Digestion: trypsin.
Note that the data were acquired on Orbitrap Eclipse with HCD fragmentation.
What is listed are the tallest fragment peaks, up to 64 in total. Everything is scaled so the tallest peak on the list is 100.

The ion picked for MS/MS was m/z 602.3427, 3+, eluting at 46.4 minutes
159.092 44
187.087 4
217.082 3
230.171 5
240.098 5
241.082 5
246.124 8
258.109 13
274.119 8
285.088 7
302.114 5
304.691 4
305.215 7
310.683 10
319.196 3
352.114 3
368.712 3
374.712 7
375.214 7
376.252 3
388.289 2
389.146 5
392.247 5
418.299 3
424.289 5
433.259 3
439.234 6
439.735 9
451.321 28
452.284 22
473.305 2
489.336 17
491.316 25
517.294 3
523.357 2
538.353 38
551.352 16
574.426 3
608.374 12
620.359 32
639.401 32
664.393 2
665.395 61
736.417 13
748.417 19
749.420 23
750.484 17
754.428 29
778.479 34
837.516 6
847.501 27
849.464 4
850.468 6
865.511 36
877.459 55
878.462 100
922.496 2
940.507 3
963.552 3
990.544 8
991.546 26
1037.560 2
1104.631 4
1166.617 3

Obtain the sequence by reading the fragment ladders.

Neutral precursor mass: 1804.006 Da, from m/z 602.3427 at charge 3+.

The y series goes from the C-terminus, and its starting value is water plus a proton (19.018):
y1 451.321: +432.303 = K(+304.21)
y2 538.353: +87.032 = S
y3 639.401: +101.048 = T
y4 754.428: +115.027 = D
y5 940.507: +186.079 = W
Interval from the last y ion to the full peptide (MH+): 864.51 = a gap of unknown composition

Beginning at a proton (1.007), read the b ions from the N-terminus:
b1 452.284: +451.277 = F with the terminal +304.21
b2 551.352: +99.068 = V
b3 608.374: +57.022 = G
b4 665.395: +57.021 = G
b5 778.479: +113.084 = L/I
b6 865.511: +87.032 = S
b8 1166.617: +301.106 = possibly D + W (order not shown)
From the last b ion up to MH+ less water: 620.39 = a gap of unknown composition

The match is [+304.2071]-FVGGLSWDTSK[+304.2071] (calculated mass 1804.002 Da). The mass differences alone cannot distinguish L from I.

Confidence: very high
Fragment matches: 451.321 is y1 +K[+304.2071], 538.353 is y2 +S, 639.401 is y3 +T, 754.428 is y4 +D, 940.507 is y5 +W, 452.284 is b1 +[+304.2071]-F, 551.352 is b2 +V, 608.374 is b3 +G, 665.395 is b4 +G, 778.479 is b5 +L, 865.511 is b6 +S, 1166.617 is b8 +WD, 736.417 is y4-H2O, 368.712 is y4-H2O++, 922.496 is y5-H2O, 847.501 is b6-H2O, 424.289 is a1, 523.357 is a2, 750.484 is a5, 837.516 is a6, 217.082 is int DT, 246.124 is int SW-CO, 274.119 is int SW, 302.114 is int WD, 389.146 is int SWD, 159.092 is Imm-W, 305.215 is tag ion